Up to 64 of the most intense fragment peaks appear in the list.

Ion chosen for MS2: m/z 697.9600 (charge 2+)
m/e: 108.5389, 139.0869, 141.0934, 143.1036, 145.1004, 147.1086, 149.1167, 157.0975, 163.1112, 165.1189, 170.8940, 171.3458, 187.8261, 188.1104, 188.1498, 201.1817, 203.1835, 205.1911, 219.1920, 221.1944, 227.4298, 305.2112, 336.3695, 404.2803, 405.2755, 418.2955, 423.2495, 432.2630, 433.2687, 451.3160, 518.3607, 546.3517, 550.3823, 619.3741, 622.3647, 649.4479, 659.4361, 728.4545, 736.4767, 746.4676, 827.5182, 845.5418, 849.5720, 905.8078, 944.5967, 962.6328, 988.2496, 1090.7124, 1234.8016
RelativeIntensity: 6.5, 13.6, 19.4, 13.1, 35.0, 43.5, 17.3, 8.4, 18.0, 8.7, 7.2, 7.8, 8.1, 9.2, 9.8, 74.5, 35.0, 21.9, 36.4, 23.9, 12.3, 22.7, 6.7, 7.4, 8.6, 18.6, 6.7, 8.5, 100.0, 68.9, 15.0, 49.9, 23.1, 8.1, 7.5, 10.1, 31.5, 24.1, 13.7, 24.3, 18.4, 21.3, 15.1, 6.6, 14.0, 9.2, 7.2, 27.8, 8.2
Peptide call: [iTRAQ8plex]-QLLSVVK[iTRAQ8plex] (99%)
Chemical formula: C50[13C]14H115N15[15N]2O16; Error: -4.6 ppm; Share of listed intensity explained: 45%; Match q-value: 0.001; Neutral mass: 1393.905 Da; Stretches of unproven order: none
Peak labels: whole tag (305.21), a1 (405.28), b1 (433.27), y1 (451.32), a2 (518.36), b2 (546.35), y2 (550.38), y3 (649.45), b3 (659.44), b4-H2O (728.45), y4 (736.48), b4 (746.47), b5-H2O (827.52), b5 (845.54), y5 (849.57), b6 (944.60)

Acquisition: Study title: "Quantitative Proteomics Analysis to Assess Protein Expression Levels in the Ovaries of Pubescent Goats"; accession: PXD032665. Source species: Capra hircus. Experimental condition: strain: Anhui white goat; material: ovary; itraq mix: prepubertal and pubertal ovaries. The digest was prepared with trypsin. Run on Q Exactive HF.